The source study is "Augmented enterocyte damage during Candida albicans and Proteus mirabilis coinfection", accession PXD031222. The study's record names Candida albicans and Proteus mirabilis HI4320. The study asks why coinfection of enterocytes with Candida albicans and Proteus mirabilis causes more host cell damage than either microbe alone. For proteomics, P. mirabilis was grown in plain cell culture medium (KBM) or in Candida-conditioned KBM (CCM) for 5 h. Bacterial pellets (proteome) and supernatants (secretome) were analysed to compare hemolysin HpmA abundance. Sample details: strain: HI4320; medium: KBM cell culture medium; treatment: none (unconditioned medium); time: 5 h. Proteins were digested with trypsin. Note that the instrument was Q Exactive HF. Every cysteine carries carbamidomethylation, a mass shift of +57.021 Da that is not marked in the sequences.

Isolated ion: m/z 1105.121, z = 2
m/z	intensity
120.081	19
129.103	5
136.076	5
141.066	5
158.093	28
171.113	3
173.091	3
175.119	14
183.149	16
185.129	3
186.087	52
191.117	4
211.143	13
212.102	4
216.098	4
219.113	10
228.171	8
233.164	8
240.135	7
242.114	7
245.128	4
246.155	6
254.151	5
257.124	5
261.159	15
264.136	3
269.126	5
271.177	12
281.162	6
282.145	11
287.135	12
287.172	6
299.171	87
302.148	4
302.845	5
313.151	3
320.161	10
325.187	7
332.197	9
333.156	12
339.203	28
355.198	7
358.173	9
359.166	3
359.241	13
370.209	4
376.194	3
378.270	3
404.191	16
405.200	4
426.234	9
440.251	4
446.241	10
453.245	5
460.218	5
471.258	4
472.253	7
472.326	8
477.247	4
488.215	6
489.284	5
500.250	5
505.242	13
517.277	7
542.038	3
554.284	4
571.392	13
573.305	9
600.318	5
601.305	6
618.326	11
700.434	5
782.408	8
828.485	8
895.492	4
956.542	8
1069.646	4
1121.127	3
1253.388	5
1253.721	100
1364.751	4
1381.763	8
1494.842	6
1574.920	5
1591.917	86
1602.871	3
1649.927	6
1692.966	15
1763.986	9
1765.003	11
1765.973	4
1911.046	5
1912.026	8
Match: NAIFATPLQPSLQQEVILAR
ID confidence: 99%
Elemental formula: C100H165N27O29
Theoretical neutral mass: 2208.2267 Da
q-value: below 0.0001
From protein: Lipoprotein NlpI (nlpI, B4F2C4)
Residues whose order the peaks leave open: N1-A2, L8-Q9, P10-S11
Identified fragments: imm F (120.081), a2 (158.093), internal AT (173.091), y1 (175.119), internal PL-CO (183.149), internal AI (185.129), b2 (186.087), internal FA-CO (191.117), internal PL (211.143), internal FA (219.113), internal IF-CO (233.164), y2 (246.155), internal QQ (257.124), internal IF (261.159), a3 (271.177), b3-H2O (281.162), b3-NH3 (282.145), b3 (299.171), internal FAT-H2O (302.148), internal QPS (313.151), internal FAT (320.161), internal AIF (332.197), internal PLQ (339.203), y3 (359.241), internal LQQ (370.209), internal LQPS (426.234), internal TPLQ (440.251), b4 (446.241), y4 (472.326), a5 (489.284), b5-NH3 (500.250), b5 (517.277), y5 (571.392), b6-H2O (600.318), b6-NH3 (601.305), b6 (618.326), y6 (700.434), y7 (828.485), y8 (956.542), y9 (1069.646), y11 (1253.721), y12-NH3 (1364.751), b13 (1381.763), y13 (1494.842), y14 (1591.917), y15 (1692.966), y16 (1763.986), y16 iso1 (1765.003), y17 (1911.046)